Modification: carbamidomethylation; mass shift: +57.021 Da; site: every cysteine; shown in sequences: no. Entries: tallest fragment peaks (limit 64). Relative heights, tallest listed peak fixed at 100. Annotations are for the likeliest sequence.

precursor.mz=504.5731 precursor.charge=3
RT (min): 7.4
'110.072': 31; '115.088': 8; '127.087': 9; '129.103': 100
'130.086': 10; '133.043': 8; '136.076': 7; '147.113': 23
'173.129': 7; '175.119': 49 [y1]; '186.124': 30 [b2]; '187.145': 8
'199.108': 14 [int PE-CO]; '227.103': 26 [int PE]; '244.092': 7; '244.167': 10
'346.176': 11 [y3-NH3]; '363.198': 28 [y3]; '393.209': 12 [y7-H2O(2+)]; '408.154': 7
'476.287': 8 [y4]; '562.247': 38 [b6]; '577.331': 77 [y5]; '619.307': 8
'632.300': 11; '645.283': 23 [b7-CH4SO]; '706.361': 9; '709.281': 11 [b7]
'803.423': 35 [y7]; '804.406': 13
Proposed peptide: GKSSSDM(+15.99)PETITSR - 0.99
PTMs: oxidation on M7
Monoisotopic mass: 1510.6933 Da
Residues whose order the peaks leave open: G1-K2, S3-D6, P8-E9, T12-S13

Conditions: In terms of species, the sample is from Mus musculus. Sample conditions: strain: GAN-KP gastric cancer cells; material: extracellular vesicles from conditioned medium. Proteolysis was carried out with trypsin. Recorded on Q Exactive.